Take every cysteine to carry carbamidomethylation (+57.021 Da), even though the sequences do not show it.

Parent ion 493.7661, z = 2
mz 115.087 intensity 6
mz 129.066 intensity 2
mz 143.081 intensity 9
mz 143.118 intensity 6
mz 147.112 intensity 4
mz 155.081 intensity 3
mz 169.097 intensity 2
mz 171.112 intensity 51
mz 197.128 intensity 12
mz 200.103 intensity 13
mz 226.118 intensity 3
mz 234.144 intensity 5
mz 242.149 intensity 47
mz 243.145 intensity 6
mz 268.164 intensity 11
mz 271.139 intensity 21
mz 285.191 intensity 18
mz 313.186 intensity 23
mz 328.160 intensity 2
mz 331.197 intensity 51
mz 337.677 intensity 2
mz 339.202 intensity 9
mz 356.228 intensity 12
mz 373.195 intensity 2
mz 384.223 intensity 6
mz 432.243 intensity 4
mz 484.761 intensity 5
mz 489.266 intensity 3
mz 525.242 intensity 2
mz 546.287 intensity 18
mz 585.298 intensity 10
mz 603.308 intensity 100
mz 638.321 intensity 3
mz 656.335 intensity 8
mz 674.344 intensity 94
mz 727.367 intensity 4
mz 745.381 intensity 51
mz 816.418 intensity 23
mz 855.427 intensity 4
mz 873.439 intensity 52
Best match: LGAAAGGGTPSK
Confidence: confident, 99%
Mods: none | Calculated mass: 985.5193 Da | Precursor error: -1.6 ppm | Source protein: cAMP-dependent protein kinase type II-beta regulatory subunit (PRKAR2B, P31323) | Protein positions: 61-72 | Measured neutral mass: 985.518 Da
Fragment assignments: {"AA-CO internal": 115.087, "GA internal": 129.066, "AA internal": 143.081, "a2": 143.118, "y1": 147.112, "b2": 171.112, "GAA internal": 200.103, "y2": 234.144, "b3": 242.149, "GAAA internal": 271.139, "a4": 285.191, "b4": 313.186, "y3": 331.197, "y8²⁺": 337.677, "a5": 356.228, "y9²⁺": 373.195, "b5": 384.223, "y4": 432.243, "prec-H2O²⁺": 484.761, "y5": 489.266, "y6": 546.287, "y7-H2O": 585.298, "y7": 603.308, "b9-H2O": 638.321, "b9": 656.335, "y8": 674.344, "y9-H2O": 727.367, "y9": 745.381, "y10": 816.418, "y11-H2O": 855.427, "y11": 873.439}

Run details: Sample organism: Homo sapiens. Spectra were acquired by HCD fragmentation.